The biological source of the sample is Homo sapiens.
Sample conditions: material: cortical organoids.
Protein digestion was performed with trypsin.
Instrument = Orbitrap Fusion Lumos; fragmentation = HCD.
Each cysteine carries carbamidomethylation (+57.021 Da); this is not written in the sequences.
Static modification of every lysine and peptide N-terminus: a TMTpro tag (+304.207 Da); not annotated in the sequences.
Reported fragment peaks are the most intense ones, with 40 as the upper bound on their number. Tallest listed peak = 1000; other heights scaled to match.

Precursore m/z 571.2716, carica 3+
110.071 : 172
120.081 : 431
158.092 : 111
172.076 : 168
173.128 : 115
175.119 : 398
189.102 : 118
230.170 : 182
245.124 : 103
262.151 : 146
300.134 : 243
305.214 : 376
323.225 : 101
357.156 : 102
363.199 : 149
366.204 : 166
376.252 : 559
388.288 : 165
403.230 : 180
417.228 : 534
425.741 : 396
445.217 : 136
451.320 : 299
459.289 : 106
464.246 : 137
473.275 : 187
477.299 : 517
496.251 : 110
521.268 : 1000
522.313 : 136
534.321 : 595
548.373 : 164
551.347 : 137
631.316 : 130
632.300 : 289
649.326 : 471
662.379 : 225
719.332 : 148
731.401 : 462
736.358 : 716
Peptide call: ATGQS[+79.9663]FSQGTTSR
Conf.: 0.99
Alternatives: none
Elemental formula: C61[13C]7H112N19[15N]2O28P; Precursor error: +1.8 ppm; Backbone bonds with an ion: 11 of 12; Organism: Homo sapiens; Observed mass: 1710.793 Da
Fragment matches:
110.071 : 172 none
120.081 : 431 imm. F
158.092 : 111 y1-NH3
172.076 : 168 none
173.128 : 115 none
175.119 : 398 y1
189.102 : 118 none
230.170 : 182 none
245.124 : 103 y2-NH3
262.151 : 146 y2
300.134 : 243 none
305.214 : 376 cleaved tag
323.225 : 101 none
357.156 : 102 none
363.199 : 149 y3
366.204 : 166 none
376.252 : 559 b1
388.288 : 165 none
403.230 : 180 none
417.228 : 534 none
425.741 : 396 none
445.217 : 136 none
451.320 : 299 none
459.289 : 106 b2-H2O
464.246 : 137 y4
473.275 : 187 none
477.299 : 517 b2
496.251 : 110 none
521.268 : 1000 y5
522.313 : 136 none
534.321 : 595 b3
548.373 : 164 none
551.347 : 137 none
631.316 : 130 y6-H2O
632.300 : 289 y6-NH3
649.326 : 471 y6
662.379 : 225 b4
719.332 : 148 y7-NH3
731.401 : 462 b5-H3PO4
736.358 : 716 y7